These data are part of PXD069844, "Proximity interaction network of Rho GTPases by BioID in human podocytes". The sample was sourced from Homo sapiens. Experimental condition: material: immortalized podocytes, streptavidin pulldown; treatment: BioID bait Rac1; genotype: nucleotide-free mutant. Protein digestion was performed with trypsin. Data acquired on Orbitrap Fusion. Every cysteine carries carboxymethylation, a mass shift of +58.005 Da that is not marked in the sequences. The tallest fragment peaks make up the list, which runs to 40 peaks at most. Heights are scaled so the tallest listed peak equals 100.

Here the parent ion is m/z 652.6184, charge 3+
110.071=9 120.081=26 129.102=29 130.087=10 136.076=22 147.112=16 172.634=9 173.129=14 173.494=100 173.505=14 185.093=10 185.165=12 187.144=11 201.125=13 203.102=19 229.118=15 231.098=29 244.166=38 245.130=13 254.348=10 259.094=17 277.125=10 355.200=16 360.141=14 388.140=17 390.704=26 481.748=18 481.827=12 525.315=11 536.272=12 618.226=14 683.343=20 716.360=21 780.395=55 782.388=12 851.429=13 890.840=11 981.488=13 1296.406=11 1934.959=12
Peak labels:
mz,ion
147.112,y1
244.166,y2
536.272,y4
683.343,y5
780.395,y6
390.704,y6++
231.098,b2
360.141,b3
618.226,b5
129.102,y1-H2O
130.087,y1-NH3
355.200,y3-H2O
203.102,a2
201.125,internal LD-CO
229.118,internal LD
245.130,internal PF
259.094,internal EE
120.081,Imm-F
136.076,Imm-Y
Peptide candidates:
1. TEEEELDESNPFYEPK (prob. 0.99)
Modified residues: none
Formula: C85H122N18O35
Theoretical neutral mass: 1954.8320 Da
Precursor error: +0.7 ppm
Intensity explained: 54%
Backbone bonds with an ion: 8 of 15
Protein match: EH domain-binding protein 1 (EHBP1, Q8NDI1)
Location: 361-376